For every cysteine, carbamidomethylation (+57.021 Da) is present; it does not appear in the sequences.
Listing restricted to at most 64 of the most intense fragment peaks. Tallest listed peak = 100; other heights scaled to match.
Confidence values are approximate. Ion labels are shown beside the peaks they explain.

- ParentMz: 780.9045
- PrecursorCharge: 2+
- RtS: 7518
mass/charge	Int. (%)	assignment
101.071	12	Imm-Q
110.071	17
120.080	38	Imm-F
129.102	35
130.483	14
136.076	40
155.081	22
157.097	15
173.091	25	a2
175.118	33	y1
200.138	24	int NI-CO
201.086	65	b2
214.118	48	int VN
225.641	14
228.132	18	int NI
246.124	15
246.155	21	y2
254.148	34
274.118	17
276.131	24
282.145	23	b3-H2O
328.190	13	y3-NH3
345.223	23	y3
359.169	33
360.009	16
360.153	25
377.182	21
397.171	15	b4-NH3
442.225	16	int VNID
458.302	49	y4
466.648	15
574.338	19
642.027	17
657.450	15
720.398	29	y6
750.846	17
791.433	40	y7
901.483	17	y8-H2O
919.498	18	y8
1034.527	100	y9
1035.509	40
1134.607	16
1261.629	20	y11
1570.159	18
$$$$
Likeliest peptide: EAVNIDQAFDIVAR (99%)
Mods: none
Elemental formula: C68H109N19O23
Share of listed intensity explained: 56%
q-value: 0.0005
Order not shown by the fragments: E1-A2, N4-I5, F9-D10

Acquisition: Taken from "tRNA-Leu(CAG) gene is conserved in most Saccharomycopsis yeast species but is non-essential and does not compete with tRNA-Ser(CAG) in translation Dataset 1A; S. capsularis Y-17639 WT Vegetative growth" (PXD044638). The specimen is from Saccharomycopsis capsularis. Experimental condition: strain: NRRL Y-17639; genotype: wild type; material: cells; medium: YPD agar; time: vegetative growth, 3 days. The sample was digested using trypsin. MS instrument: Q Exactive | fragmentation: HCD.